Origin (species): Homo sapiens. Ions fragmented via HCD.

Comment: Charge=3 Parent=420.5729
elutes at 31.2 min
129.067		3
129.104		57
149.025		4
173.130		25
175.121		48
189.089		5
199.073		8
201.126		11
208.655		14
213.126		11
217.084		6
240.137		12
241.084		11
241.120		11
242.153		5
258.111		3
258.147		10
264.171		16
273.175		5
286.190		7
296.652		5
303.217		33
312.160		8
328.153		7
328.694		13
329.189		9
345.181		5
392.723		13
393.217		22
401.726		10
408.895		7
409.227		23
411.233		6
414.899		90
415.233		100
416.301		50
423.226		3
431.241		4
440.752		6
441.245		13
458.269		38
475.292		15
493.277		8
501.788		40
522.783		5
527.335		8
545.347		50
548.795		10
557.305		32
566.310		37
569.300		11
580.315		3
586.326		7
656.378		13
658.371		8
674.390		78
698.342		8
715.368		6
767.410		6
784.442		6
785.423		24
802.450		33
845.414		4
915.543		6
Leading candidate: KQ[Deamidated]SIEEQIKR
Reliability: high, 85%
Alternatives: KQSIEEQ[Deamidated]IKR (very low, 15%)
PTMs: deamidation on Q2
Formula: C53H94N16O19
Monoisotopic mass: 1258.6881 Da
Explained intensity: 68%
Bonds covered: 7 of 9
Observed mass: 1258.697 Da
Peak annotations for the leading candidate: 173.130 [internal SI-CO], 175.121 [y1], 189.089 [internal Q[Deamidated]S-CO], 199.073 [internal Q[Deamidated]S-H2O], 201.126 [internal SI], 208.655 [y3²⁺], 217.084 [internal Q[Deamidated]S], 240.137 [b2-H2O], 241.120 [b2-NH3], 242.153 [internal QI], 258.111 [internal EQ], 258.147 [b2], 264.171 [y4-NH3²⁺], 286.190 [y2-NH3], 303.217 [y2], 328.153 [b3-NH3], 328.694 [y5-NH3²⁺], 345.181 [b3], 392.723 [y6-H2O²⁺], 393.217 [y6-NH3²⁺], 401.726 [y6²⁺], 414.899 [prec-NH3³⁺], 415.233 [prec-NH3³⁺ isotope], 416.301 [y3], 458.269 [b4], 493.277 [y8-NH3²⁺], 501.788 [y8²⁺], 527.335 [y4-NH3], 557.305 [y9-H2O²⁺], 566.310 [y9²⁺], 569.300 [b5-H2O], 656.378 [y5-NH3], 698.342 [b6-H2O], 784.442 [y6-H2O], 785.423 [y6-NH3], 802.450 [y6], 915.543 [y7]